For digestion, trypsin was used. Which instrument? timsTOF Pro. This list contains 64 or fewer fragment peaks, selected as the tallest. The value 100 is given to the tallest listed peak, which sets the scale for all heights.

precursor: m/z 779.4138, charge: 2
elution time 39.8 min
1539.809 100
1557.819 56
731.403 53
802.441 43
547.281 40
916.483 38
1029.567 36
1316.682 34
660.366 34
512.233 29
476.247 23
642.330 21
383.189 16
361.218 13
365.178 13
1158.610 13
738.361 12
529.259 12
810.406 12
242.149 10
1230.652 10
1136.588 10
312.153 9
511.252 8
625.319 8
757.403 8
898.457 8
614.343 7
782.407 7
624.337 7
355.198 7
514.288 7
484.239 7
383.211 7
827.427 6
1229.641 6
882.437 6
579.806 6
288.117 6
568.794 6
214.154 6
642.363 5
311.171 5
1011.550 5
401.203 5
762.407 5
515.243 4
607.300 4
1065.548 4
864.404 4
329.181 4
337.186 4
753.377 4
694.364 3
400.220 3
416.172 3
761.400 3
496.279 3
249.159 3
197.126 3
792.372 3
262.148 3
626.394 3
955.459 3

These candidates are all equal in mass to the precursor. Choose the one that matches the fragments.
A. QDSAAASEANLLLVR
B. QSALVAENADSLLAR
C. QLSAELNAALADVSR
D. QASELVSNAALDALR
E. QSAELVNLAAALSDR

The answer is C. Ion matches (b and y): 0 for A, 3 for B, 20 for C, 3 for D and 3 for E.

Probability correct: 99%
Fragment ions: {"prec": 1557.82, "y7": 731.40, "y8": 802.44, "y5": 547.28, "y9": 916.48, "y10": 1029.57, "y13": 1316.68, "y6": 660.37, "b5-17": 512.23, "y4": 476.25, "b4-17": 383.19, "y3": 361.22, "y11": 1158.61, "b5": 529.26, "b8-17": 810.41, "b2": 242.15, "b3-17": 312.15, "b5-18": 511.25, "b6-17": 625.32, "b9": 898.46, "b6-18": 624.34, "b8": 827.43, "y12": 1229.64, "y11(2+)": 579.81, "SAE internal": 288.12, "a2": 214.15, "y6-18": 642.36, "b3-18": 311.17, "b10": 1011.55, "LSAE internal": 401.20, "b11-17": 1065.55, "b3": 329.18, "b4": 400.22, "y2": 262.15}